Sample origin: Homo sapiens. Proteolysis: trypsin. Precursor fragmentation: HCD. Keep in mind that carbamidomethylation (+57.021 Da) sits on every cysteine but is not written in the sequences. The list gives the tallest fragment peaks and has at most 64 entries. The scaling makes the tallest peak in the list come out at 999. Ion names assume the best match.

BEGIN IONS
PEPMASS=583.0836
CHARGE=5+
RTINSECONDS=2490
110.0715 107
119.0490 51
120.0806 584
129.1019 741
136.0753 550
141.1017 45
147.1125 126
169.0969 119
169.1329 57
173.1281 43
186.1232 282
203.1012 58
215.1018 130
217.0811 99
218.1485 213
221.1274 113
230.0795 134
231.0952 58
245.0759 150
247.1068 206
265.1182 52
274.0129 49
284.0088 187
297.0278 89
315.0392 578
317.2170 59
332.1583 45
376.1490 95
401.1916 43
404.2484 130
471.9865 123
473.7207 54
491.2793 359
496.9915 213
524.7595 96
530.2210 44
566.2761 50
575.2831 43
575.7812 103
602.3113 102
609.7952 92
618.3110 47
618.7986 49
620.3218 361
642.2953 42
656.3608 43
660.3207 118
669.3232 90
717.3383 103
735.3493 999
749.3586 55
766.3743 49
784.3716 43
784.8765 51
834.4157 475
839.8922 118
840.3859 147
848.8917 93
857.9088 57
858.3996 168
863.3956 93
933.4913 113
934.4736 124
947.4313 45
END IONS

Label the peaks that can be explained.
y1 +K at 147.1125, y2 +A at 218.1485, y3 +V at 317.2170, y4 +S at 404.2484, y5 +S at 491.2793, y6 +E at 620.3218, y7 +D at 735.3493, y8 +V at 834.4157, y9 +V at 933.4913, b2 +GK at 186.1232, b6 at 656.3608, b8 +FM at 934.4736, b9++ +N at 524.7595, b10++ +T at 575.2831, b11++ +S at 618.7986, b12++ +T at 669.3232, b15++ +FTE at 857.9088, y1-H2O at 129.1019, y6-H2O at 602.3113, y7-H2O at 717.3383, b2-NH3 at 169.0969, b10-H2O++ at 566.2761, b11-H2O++ at 609.7952, b14-H2O++ at 784.3716, b15-H2O++ at 848.8917, internal TE-CO at 203.1012, internal VD at 215.1018, internal ES at 217.0811, internal TE at 231.0952, internal DE at 245.0759, internal YT-H2O at 247.1068, internal YT at 265.1182, internal PVHHF at 618.3110, imm. H at 110.0715, imm. F at 120.0806, imm. Y at 136.0753, b14-H2O++ iso1 at 784.8765

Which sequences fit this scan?
GKPVHHFMNTSTFTEYTVVDESSVAK
Chance of being right: 99%

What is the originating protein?
All-trans-retinol dehydrogenase [NAD(+)] ADH7 (ADH7, P40394), residues 146 to 171.

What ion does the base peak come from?
At m/z 735.3493: y7, corresponding to the last 7 residues (DESSVAK), charge 1+.

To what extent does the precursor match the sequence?
The mass error is -1.4 ppm, as the calculated m/z is 583.0844.

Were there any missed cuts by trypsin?
No.